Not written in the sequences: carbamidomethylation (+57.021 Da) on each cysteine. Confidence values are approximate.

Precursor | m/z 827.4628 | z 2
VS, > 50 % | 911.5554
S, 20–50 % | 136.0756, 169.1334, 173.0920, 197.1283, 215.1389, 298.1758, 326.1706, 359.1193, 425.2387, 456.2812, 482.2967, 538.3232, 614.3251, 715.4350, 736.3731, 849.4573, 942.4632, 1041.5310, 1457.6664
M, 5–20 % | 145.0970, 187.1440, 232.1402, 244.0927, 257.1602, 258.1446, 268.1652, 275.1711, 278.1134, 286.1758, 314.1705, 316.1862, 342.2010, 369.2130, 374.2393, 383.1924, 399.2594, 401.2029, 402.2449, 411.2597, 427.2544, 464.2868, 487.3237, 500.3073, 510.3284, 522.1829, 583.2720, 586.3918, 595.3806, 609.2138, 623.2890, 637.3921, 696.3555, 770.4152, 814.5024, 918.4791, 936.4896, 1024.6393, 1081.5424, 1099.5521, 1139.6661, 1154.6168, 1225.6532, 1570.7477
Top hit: TLTIAIVDGGVPDAVGR
P(correct): 99%
PTMs: none
Precursor mass error: +0.8 ppm
Explained intensity: 34%
Cleavages seen: 10 of 16
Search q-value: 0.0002
Source protein: Alanine--tRNA ligase (ALA1, A0A0F7SI79)
Residues: 317-333
Species: Phaffia rhodozyma
Residues whose order the peaks leave open: T1-L2, D8-G9, G10-V11, P12-D13, A14-V15, G16-R17
Explained peaks: y2 +GR at 232.1402 | y4 +AV at 402.2449 | y6 +PD at 614.3251 | y8 +GV at 770.4152 | y10 +DG at 942.4632 | y11 +V at 1041.5310 | y12 +I at 1154.6168 | y13 +A at 1225.6532 | b2 +TL at 215.1389 | b3 +T at 316.1862 | b5 +IA at 500.3073 | b2-18 at 197.1283 | b3-18 at 298.1758 | b4-18 at 411.2597 | b5-18 at 482.2967 | b6-18 at 595.3806 | a2 at 187.1440 | int TIA-18 at 268.1652 | int TIA at 286.1758 | int VPDA at 383.1924 | int LTIA at 399.2594
Likely co-fragmented peptide: TAAQNHLLSYNEDIPVEVLVQK, charge 3, m/z 827.77; its peaks: b2 at 173.0920 | y2 at 275.1711 | y3 at 374.2393 | y4 at 487.3237 | y5 at 586.3918 | b6 at 623.2890 | y6 at 715.4350 | b7 at 736.3731 | y7 at 814.5024 | b8 at 849.4573 | y8 at 911.5554 | b9 at 936.4896 | y9 at 1024.6393 | b10 at 1099.5521 | y10 at 1139.6661 | b13 at 1457.6664 | b14 at 1570.7477

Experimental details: Species: Phaffia rhodozyma. Recorded for this sample: strain: CBS 6938; material: cells; time: 12 h culture; extract: K-ε-GG ubiquitin remnant peptide enrichment. Digestion: trypsin. The peptide ions were fragmented by HCD; the mass spectrometer was Q Exactive HF-X.